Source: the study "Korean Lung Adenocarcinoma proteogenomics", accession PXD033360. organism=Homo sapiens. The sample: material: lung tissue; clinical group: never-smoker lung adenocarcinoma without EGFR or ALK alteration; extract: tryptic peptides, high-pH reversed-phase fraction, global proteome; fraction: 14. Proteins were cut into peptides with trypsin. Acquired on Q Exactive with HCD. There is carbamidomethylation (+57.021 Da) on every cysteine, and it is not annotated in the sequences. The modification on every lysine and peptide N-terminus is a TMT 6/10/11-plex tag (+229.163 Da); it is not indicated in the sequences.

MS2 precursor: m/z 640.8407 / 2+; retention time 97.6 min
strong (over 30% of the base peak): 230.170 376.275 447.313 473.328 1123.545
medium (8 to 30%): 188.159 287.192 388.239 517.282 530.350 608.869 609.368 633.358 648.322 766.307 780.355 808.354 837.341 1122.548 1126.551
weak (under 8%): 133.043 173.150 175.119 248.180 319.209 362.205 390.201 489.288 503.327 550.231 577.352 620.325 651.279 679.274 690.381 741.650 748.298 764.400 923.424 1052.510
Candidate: GTEMCPK
ID confidence: 0.99
Mods: only the fixed ones
Chemical formula: C48[13C]8H95N11[15N]2O16S2
Theoretical neutral mass: 1279.6670 Da
Explained intensity: 57%
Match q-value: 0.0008
Order not fixed by the main ion series: none
Peak labels: immonium C(cam) (133.043) | intact tag (230.170) | b1 (287.192) | y1 (376.275) | b2 (388.239) | y2 (473.328) | a3 (489.288) | b3 (517.282) | a4 (620.325) | y3 (633.358) | b4 (648.322) | y4 (764.400) | a5 (780.355) | b5 (808.354)